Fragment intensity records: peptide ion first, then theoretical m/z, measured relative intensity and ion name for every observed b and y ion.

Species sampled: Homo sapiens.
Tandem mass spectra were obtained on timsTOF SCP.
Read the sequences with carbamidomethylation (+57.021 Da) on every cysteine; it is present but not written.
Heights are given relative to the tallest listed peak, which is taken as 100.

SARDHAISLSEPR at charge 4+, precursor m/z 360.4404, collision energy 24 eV
272.1717 = 71 y2
284.1353 = 66 b5 2+
319.6539 = 82 b6 2+
401.2269 = 53 y7 2+
419.7119 = 61 b8 2+
430.2045 = 100 b4
488.2463 = 72 y4
567.2634 = 63 b5
638.3005 = 51 b6
751.3846 = 10 b7
838.4166 = 39 b8

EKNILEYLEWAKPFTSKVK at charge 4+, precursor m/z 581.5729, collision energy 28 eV
246.1812 = 42 y2
258.1448 = 50 b2
372.1878 = 51 b3
374.2762 = 42 y3
403.7422 = 75 y7 2+
461.3082 = 45 y4
467.7896 = 38 y8 2+
485.2718 = 26 b4
503.3082 = 46 y9 2+
562.3559 = 62 y5
596.3478 = 58 y10 2+
598.3559 = 23 b5
660.8691 = 100 y11 2+
695.3561 = 34 b11 2+
709.4243 = 30 y6
717.4112 = 21 y12 2+
727.3985 = 23 b6
798.9429 = 20 y13 2+
806.4771 = 35 y7
890.4618 = 22 b7
1003.5459 = 14 b8
1005.6091 = 28 y9
1132.5885 = 25 b9

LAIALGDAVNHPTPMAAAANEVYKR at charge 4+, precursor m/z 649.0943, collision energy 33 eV
466.2773 = 37 y3
475.7563 = 54 y8 2+
565.3456 = 50 y4
586.8248 = 80 b12 2+
694.3882 = 27 y5
751.3952 = 51 b15 2+
759.8903 = 100 y14 2+
808.4312 = 12 y6
824.4876 = 33 b9
879.4683 = 17 y7
950.5054 = 50 y8
1092.5796 = 46 y10

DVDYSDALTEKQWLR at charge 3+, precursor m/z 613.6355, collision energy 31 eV
330.1296 = 65 b3
474.2823 = 25 y3
493.1929 = 100 b4
537.3087 = 52 y8 2+
572.8273 = 68 y9 2+
630.3408 = 89 y10 2+
673.8568 = 71 y11 2+
730.4359 = 45 y5
755.3884 = 73 y12 2+
812.9019 = 91 y13 2+
859.4785 = 22 y6
960.5261 = 64 y7
1144.6473 = 12 y9

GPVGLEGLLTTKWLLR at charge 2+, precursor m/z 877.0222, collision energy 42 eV
254.1499 = 39 b3
311.1714 = 53 b4
424.2554 = 20 b5
553.2980 = 60 b6
587.3664 = 100 y4
610.3195 = 86 b7
715.4614 = 37 y5
723.4036 = 48 b8
816.5090 = 44 y6
917.5567 = 57 y7
1143.7249 = 22 y9

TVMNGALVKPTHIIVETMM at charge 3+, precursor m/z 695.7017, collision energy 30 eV
201.1234 = 49 b2
281.0988 = 15 y2
382.1465 = 32 y3
446.2068 = 39 b4
503.2282 = 18 b5
574.2654 = 7 b6
586.2961 = 52 y10 2+
625.3397 = 70 b12 2+
687.3494 = 55 b7
738.4238 = 38 b14 2+
852.4793 = 100 b16 2+
903.0031 = 54 b17 2+

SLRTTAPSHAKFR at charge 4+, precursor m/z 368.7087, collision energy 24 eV
322.1874 = 90 y2
329.6928 = 82 y5 2+
421.7352 = 100 y7 2+
450.2823 = 46 y3
521.3195 = 42 y4
727.4097 = 84 b7
745.4104 = 98 y6

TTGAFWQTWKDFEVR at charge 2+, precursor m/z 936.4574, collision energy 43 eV
260.1241 = 68 b3
274.1874 = 31 y2
331.1612 = 82 b4
403.2299 = 100 y3
478.2296 = 98 b5
550.2984 = 32 y4
664.3090 = 53 b6
665.3253 = 100 y5
792.3675 = 84 b7
793.4203 = 76 y6
979.4996 = 37 y7
1080.5472 = 56 y8

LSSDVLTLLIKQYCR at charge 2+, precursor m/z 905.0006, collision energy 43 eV
403.1823 = 61 b4
498.2129 = 56 y3
502.2508 = 49 b5
615.3348 = 13 b6
626.2715 = 84 y4
716.3825 = 33 b7
754.3665 = 64 y5
829.4666 = 56 b8
867.4506 = 100 y6
980.5346 = 39 y7
1093.6187 = 47 y8